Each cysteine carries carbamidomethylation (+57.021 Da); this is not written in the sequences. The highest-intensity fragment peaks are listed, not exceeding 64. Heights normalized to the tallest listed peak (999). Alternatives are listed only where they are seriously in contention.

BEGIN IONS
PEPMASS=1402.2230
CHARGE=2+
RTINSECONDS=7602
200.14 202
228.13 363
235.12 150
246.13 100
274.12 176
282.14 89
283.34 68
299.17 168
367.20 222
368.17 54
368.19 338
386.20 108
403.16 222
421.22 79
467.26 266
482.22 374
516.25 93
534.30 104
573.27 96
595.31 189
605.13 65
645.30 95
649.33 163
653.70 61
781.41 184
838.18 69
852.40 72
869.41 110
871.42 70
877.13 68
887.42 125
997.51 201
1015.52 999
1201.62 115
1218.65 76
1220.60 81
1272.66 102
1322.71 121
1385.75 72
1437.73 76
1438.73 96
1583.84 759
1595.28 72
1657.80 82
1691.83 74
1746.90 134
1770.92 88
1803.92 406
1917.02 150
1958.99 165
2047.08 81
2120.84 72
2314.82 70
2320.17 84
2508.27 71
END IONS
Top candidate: NIASVCLEIGYPTLASVPHSVIN[+0.9840]GYK
Probability correct: 99%
Modified residues: deamidation on N23; Elemental formula: C126H199N31O39S; Calculated mass: 2802.4262 Da; Share of listed intensity explained: 80%; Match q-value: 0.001; Observed mass: 2802.431 Da; Order taken from the database: N1-I2, V5-C6, L7-E8, P12-T13, S16-V17, P18-H19, S20-V21, G24-K26
Matched peaks: 200.14 [a2] | 228.13 [b2] | 235.12 [int PH] | 246.13 [int CL-CO] | 274.12 [int CL] | 282.14 [b3-NH3] | 299.17 [b3] | 367.20 [y3] | 368.19 [b4-H2O] | 386.20 [b4] | 403.16 [int CLE] | 421.22 [int SVPH] | 467.26 [b5-H2O] | 482.22 [y4] | 516.25 [int CLEI] | 534.30 [int PHSVI] | 595.31 [y5] | 645.30 [b6] | 649.33 [int PHSVIN[+0.9840]] | 781.41 [y7] | 869.41 [b8-H2O] | 887.42 [b8] | 997.51 [y9-H2O] | 1015.52 [y9] | 1201.62 [y11] | 1220.60 [b11] | 1272.66 [y12] | 1385.75 [y13] | 1583.84 [y15] | 1746.90 [y16] | 1770.92 [b17-H2O] | 1803.92 [y17] | 1917.02 [y18]

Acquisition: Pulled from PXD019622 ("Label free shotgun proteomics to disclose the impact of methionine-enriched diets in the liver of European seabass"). Sample: Dicentrarchus labrax. The sample: material: liver; time: 85 days of feeding. Digestion enzyme: trypsin. Instrument: Q Exactive.